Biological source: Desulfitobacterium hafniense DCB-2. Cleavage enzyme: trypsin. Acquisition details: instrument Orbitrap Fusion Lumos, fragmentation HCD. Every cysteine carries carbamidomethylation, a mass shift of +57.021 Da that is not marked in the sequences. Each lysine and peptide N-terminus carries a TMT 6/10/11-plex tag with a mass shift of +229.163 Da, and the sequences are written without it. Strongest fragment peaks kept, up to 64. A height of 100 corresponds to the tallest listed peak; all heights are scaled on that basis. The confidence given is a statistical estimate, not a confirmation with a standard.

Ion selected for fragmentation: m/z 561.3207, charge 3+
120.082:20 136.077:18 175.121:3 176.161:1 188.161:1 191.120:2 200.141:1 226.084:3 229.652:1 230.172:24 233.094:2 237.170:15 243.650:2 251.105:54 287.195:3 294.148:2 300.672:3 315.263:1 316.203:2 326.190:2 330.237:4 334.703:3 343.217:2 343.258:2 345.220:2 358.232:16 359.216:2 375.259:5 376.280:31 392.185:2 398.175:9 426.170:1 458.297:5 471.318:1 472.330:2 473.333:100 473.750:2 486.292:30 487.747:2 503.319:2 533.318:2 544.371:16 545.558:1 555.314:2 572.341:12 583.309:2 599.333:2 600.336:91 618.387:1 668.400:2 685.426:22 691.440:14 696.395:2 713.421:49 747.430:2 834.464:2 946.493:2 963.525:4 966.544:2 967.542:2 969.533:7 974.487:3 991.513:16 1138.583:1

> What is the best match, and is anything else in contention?
  GAQNIYFAPKD	firm, 99%

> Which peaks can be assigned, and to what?
120.08 -> imm(F); 136.08 -> imm(Y); 230.17 -> whole tag; 287.20 -> b1; 330.24 -> a2; 358.23 -> b2; 458.30 -> a3; 486.29 -> b3; 555.31 -> precursor-H2O 3+; 572.34 -> a4; 583.31 -> b4-NH3; 600.34 -> b4; 685.43 -> a5; 696.40 -> b5-NH3; 713.42 -> b5; 969.53 -> y6